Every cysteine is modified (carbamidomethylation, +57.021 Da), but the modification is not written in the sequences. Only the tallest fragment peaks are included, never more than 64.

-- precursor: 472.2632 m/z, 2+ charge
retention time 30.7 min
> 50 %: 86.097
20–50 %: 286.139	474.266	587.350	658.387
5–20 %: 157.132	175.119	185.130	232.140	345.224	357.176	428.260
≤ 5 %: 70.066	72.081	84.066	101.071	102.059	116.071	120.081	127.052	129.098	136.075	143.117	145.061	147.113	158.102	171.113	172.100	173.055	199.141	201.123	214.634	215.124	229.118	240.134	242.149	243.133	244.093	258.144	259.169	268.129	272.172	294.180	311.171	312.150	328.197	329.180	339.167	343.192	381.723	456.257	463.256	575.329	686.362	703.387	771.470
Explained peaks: 86.097: imm L/I, 587.350: y5, 474.266: y4, 286.139: b3, 658.387: y6, 345.224: y3, 357.176: b4, 185.130: internal-LA, 232.140: y2, 157.132: internal-LA-CO, 175.119: y1, 173.055: b2, 145.061: a2, 258.144: a3, 243.133: internal-IE, 329.180: a4, 201.123: internal-DL-CO, 771.470: y7, 339.167: b4-H2O, 456.257: y4-H2O, 294.180: y5^2+, 143.117: internal-IG-CO, 268.129: b3-H2O, 171.113: internal-IG, 229.118: internal-DL, 463.256: precursor-H2O^2+, 328.197: y3-NH3
Proposed peptide: GDLAIEIGR (confident)
Formula: C40H70N12O14
Precursor mass error: -1.7 ppm
Share of listed intensity explained: 80%
Cleavages seen: 7 of 8
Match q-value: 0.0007
Residues the ladder does not order: G1-D2

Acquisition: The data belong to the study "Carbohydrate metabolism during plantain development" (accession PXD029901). Sample from Musa AAB Group. Sample details: material: fruit pulp; extract: phenol extraction, ammonium acetate precipitation, tryptic digest. Digested with trypsin. The spectra were recorded on Q Exactive.